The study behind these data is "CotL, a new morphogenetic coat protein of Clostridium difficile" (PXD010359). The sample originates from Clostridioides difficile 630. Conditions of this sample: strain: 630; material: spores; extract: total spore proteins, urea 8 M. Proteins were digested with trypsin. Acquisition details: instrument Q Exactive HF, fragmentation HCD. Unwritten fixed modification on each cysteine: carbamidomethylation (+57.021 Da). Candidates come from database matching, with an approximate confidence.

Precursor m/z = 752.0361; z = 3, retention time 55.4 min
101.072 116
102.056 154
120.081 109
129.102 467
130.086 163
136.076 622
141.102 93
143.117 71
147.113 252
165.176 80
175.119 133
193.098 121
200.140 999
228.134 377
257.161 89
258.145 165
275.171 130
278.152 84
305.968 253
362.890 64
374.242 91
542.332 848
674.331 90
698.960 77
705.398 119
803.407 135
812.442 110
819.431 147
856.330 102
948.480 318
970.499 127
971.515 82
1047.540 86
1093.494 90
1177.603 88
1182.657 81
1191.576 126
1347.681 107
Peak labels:
* 101.072 = imm(Q)
* 102.056 = imm(E)
* 129.102 = y1-H2O
* 130.086 = y1-NH3
* 136.076 = imm(Y)
* 147.113 = y1
* 200.140 = a2
* 228.134 = b2
* 257.161 = y2-H2O
* 258.145 = y2-NH3
* 275.171 = y2
* 374.242 = y3
* 542.332 = y5
* 674.331 = y12-NH3²⁺
* 705.398 = y6
* 803.407 = b8
* 819.431 = y7
* 948.480 = y8
* 1047.540 = y9
Top hit: NIYGGQVASTSEVENYPAVQK
Estimated confidence: confident
Modifications: none
Theoretical neutral mass: 2253.0913 Da
Backbone bonds with an ion: 10 of 20
Source protein: Thioredoxin reductase (trxB2, Q185Q5)
Residues: 33-53
Species: Clostridioides difficile
Residues whose order the peaks leave open: N1-I2, Y3-A8, S9-E12, P17-A18